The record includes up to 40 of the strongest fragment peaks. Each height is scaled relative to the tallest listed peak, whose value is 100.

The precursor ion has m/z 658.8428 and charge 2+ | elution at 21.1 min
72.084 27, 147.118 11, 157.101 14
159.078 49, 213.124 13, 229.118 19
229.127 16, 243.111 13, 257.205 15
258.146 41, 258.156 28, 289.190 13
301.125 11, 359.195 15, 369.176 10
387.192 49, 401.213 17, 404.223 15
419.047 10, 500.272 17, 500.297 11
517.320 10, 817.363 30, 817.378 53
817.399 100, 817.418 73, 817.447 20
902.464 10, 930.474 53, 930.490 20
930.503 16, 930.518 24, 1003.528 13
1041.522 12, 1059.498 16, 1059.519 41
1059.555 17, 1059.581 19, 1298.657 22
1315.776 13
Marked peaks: 289.190 = y3 +AAK; 817.399 = y8; 930.490 = y9 +I; 1059.519 = y10 +E; 159.078 = b2 +TG; 258.146 = b3 +V; 387.192 = b4 +E; 500.272 = b5 +I; 1041.522 = y10-H2O; 369.176 = b4-H2O; 359.195 = a4
Best match: TGVEIGQDIDAAK
Confidence: 90%
Modifications: none; Theoretical neutral mass: 1315.6620 Da; Error: +6.9 ppm; Share of listed intensity explained: 38%; Cleavages seen: 5 of 12; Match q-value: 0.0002; From protein: Glutamate synthase [NADPH] small chain (EC) (SGL43_01119, A0ABN8UZ08); Precursor neutral mass: 1315.671 Da

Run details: Organism of origin: Streptomyces globisporus. Streptomyces isolates from the rhizosphere of wild medicinal plants are screened for novel bioactive compounds, with shotgun proteomics used to support discovery and characterization. Isolates were grown in ISP-4 broth for three days and their intracellular proteins were profiled. Conditions of this sample: material: mycelium; setting: rhizosphere isolate of wild medicinal plants; medium: ISP-4 broth; time: 3 days growth; extract: intracellular proteins, tryptic digest. Enzyme used for proteolysis: trypsin. Spectrometer: TripleTOF 5600.